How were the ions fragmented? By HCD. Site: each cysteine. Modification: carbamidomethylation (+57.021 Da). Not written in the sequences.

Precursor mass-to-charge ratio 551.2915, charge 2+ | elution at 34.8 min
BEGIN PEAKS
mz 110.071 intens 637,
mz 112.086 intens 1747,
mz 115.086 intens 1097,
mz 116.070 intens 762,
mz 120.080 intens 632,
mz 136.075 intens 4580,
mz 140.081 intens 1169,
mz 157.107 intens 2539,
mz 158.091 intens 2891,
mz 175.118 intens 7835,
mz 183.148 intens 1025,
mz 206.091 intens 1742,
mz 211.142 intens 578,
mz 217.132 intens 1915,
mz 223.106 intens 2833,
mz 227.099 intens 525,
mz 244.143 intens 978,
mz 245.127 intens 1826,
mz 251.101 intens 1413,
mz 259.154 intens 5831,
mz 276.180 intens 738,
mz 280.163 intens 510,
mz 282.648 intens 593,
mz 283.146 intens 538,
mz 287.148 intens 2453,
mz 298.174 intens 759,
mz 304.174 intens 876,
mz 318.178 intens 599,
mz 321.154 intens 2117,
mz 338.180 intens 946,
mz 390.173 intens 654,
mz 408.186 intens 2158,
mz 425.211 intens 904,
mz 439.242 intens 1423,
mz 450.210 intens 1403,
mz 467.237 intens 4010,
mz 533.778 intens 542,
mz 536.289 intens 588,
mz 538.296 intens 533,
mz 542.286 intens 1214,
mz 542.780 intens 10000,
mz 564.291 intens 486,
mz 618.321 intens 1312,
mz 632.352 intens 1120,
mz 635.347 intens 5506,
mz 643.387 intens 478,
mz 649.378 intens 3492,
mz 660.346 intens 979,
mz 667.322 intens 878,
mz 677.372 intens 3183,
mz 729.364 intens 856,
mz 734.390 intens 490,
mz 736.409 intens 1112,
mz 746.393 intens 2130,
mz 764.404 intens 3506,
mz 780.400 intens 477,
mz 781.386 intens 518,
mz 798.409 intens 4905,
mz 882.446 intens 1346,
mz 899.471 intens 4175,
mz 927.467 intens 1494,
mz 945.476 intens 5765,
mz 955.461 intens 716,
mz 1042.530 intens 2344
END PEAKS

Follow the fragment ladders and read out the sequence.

The uncharged mass of the precursor at m/z 551.2915 (2+) is 1100.568 Da.

y ions: C-terminus first, starting mass water plus a proton (19.018):
y1 175.118: +156.100 = R
y2 338.180: +163.062 = Y
y3 425.211: +87.031 = S
y4 538.296: +113.085 = L/I
y5 635.347: +97.051 = P
y6 798.409: +163.062 = Y
y7 945.476: +147.067 = F
Interval from the last y ion to the full peptide (MH+): 156.10 = R

The b ladder begins at 1.007 (a proton) and is read from the N-terminus:
b2 304.174: +303.167 = a gap that fits F + R (order open)
b3 467.237: +163.063 = Y
b4 564.291: +97.054 = P
b5 677.372: +113.081 = L/I
b6 764.404: +87.032 = S
b7 927.467: +163.063 = Y
Subtract the last b ion from the whole peptide (MH+, less water): 156.10 = R

RFYPISYR, calculated mass 1100.577 Da, is the peptide that was matched. The ladders do not distinguish L from I.

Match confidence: secure
Assignments: 542.780 = precursor-NH3++ | 175.118 = y1 | 945.476 = y7 | 635.347 = y5 | 798.409 = y6 | 136.075 = imm Y | 899.471 = a7 | 467.237 = b3 | 764.404 = b6 | 649.378 = a5 | 677.372 = b5 | 158.091 = y1-NH3 | 223.106 = int SY-CO | 157.107 = y1-H2O | 287.148 = b2-NH3 | 408.186 = y3-NH3 | 746.393 = b6-H2O | 321.154 = y2-NH3 | 112.086 = imm R-NH3 | 927.467 = b7 | 439.242 = a3 | 251.101 = int SY | 450.210 = b3-NH3 | 618.321 = y5-NH3 | 542.286 = precursor-H2O++ | 736.409 = a6 | 183.148 = int PI-CO | 660.346 = b5-NH3 | 338.180 = y2 | 425.211 = y3 | 304.174 = b2 | 298.174 = int PIS | 276.180 = a2 | 120.080 = imm F | 318.178 = y5++ | 282.648 = b4++ | 211.142 = int PI | 538.296 = y4 | 781.386 = y6-NH3 | 280.163 = int PIS-H2O | 564.291 = b4 | 780.400 = y6-H2O